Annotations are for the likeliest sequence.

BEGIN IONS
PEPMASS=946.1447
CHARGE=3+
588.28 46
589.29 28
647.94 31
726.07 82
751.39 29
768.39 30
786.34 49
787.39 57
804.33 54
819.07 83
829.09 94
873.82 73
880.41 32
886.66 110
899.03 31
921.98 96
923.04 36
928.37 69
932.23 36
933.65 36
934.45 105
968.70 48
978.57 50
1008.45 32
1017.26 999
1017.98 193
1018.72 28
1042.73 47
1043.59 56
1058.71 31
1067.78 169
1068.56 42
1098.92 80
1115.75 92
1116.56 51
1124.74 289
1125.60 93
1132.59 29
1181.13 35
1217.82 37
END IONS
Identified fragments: [(647.94, "y11^2"), (726.07, "y12^2"), (786.34, "b7-18"), (787.39, "b7-17"), (804.33, "b7"), (819.07, "y14^2"), (968.70, "y17^2"), (1017.26, "y18^2"), (1042.73, "b19^2"), (1067.78, "y19^2"), (1124.74, "y20^2"), (1217.82, "y21^2")]
Match: ISSDWNTPPTTSVRPPTFVYPGFNR (90%)
Mods: none; Calculated mass: 2835.3980 Da; Precursor mass error: +5.0 ppm; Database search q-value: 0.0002; Source protein: Protein lap4 (CGI_10025025, K1QIL3); Location: 1082-1106; Protein's organism: Magallana gigas; Neutral mass: 2835.412 Da; Stretches of unproven order: I1-D4, P9-T11, S12-V13, P15-V19, Y20-R25

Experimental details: Sample source (organism): Magallana gigas. The sample: material: gill mitochondria; extract: phosphoprotein-enriched mitochondrial proteins. Digested with trypsin. The fragment scans are low resolution (about ±0.5 m/z).